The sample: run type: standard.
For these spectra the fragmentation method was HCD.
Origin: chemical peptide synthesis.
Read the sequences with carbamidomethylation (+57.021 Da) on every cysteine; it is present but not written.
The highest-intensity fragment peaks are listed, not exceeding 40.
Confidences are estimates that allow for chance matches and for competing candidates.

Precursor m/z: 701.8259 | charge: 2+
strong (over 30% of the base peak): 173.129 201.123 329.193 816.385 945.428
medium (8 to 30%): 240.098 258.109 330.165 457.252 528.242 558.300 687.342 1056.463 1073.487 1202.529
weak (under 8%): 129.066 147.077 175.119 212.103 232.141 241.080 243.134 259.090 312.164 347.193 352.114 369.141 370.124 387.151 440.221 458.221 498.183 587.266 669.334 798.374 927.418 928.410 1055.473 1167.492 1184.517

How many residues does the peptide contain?
It has 12 residues.

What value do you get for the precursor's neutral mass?
Neutral mass = 2 × (m/z − 1.00728) = 1401.637 Da.

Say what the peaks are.
175.119 = y1 +R | 232.141 = y2 +G | 329.193 = y3 +P | 457.252 = y4 +Q | 558.300 = y5 +T | 687.342 = y6 +E | 816.385 = y7 +E | 945.428 = y8 +E | 1073.487 = y9 +Q | 1202.529 = y10 +E | 201.123 = b2 +SL | 330.165 = b3 +E | 458.221 = b4 +Q | 587.266 = b5 +E | 312.164 = y3-NH3 | 669.334 = y6-H2O | 798.374 = y7-H2O | 927.418 = y8-H2O | 1055.473 = y9-H2O | 528.242 = y9-H2O++ | 1184.517 = y10-H2O | 173.129 = a2 | 240.098 = int EQ-H2O | 241.080 = int EE-H2O | 243.134 = int LE | 258.109 = int EQ | 259.090 = int EE | 369.141 = int EQE-H2O | 387.151 = int EQE

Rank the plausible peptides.
SLEQEEETQPGR
Conf.: 0.99

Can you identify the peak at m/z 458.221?
You are looking at b4 at m/z 458.221, which corresponds to the first 4 residues (SLEQ), charge 1+.

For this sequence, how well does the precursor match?
That is an error of 0.0 ppm, since the calculated m/z is 701.8259.

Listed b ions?
b2, b3, b4 and b5.